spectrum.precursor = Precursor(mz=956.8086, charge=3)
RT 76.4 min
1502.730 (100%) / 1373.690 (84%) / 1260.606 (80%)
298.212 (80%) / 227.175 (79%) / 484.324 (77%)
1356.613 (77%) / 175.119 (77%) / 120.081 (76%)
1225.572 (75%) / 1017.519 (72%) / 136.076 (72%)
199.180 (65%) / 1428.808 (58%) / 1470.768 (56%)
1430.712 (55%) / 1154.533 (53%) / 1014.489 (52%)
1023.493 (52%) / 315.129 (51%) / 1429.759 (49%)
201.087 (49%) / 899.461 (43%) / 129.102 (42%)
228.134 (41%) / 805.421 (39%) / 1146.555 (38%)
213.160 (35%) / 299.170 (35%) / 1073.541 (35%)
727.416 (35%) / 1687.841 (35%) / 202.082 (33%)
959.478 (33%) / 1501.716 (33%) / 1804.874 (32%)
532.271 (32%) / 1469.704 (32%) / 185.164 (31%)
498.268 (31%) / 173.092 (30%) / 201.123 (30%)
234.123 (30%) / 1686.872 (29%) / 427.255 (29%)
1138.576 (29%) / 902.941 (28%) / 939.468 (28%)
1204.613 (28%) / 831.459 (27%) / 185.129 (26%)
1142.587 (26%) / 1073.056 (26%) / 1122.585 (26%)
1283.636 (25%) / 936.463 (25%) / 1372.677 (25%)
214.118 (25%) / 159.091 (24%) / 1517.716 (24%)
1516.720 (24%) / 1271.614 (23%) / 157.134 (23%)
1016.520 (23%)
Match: AENFYVNLLGFVETQ[Deamidated]KDGDYLYLR (secure, 98%)
Modifications: deamidation on Q15; Monoisotopic mass: 2867.4018 Da; Backbone bonds with an ion: 14 of 23; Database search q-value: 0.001; Precursor neutral mass: 2867.404 Da; Order not fixed by the main ion series: A1-E2, F4-Y5, N7-L8, G10-V12, G18-D19, Y20-L23
Annotation: 120.08 = imm. F; 136.08 = imm. Y; 173.09 = a2; 175.12 = y1; 201.09 = b2; 315.13 = b3; 727.42 = y5; 899.46 = y7; 902.94 = y15 2+; 959.48 = y16 2+; 1014.49 = y8; 1073.06 = y18 2+; 1122.59 = y19 2+; 1142.59 = y9; 1271.61 = y10; 1372.68 = y11; 1501.72 = y12; 1804.87 = y15

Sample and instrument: Experimental condition: organism: Metallosphaera javensis and Candidatus Micrarchaeota ARM-1; material: whole cells; treatment: co-culture with symbiont ARM-1. Digested with trypsin. These are HCD spectra acquired on Orbitrap Exploris 480.